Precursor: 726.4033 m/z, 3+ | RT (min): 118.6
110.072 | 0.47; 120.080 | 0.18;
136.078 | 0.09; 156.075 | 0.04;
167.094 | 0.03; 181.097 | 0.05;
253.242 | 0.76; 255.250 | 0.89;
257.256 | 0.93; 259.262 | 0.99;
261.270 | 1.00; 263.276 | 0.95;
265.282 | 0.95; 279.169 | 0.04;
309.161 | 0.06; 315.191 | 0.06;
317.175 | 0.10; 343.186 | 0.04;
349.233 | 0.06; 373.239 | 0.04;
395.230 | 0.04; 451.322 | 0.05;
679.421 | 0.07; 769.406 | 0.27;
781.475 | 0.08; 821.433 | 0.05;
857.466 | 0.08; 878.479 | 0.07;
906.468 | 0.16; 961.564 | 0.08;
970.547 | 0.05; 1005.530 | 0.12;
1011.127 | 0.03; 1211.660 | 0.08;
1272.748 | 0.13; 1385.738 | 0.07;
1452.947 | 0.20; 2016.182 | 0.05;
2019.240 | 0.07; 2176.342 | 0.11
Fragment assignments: 451.322 is y1; 781.475 is y4; 769.406 is b4; 906.468 is b5; 1005.530 is b6; 110.072 is H immonium; 120.080 is F immonium
What it could be:
1. (+304.21)-TFTDHVMLFTQTK(+304.21) (prob. 0.90)
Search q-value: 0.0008
Precursor neutral mass: 2176.188 Da
Order not fixed by the main ion series: T1-D4, M7-F9, T10-T12

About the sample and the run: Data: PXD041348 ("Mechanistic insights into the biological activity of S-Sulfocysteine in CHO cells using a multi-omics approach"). Biological source: Cricetulus griseus. Experimental condition: run type: fraction series; strain: CHO-K1 GS; material: cells; extract: tryptic peptides, high pH reversed-phase fraction; fraction: fraction 4. The proteins were cleaved with trypsin. Mass spectrometer: timsTOF Pro.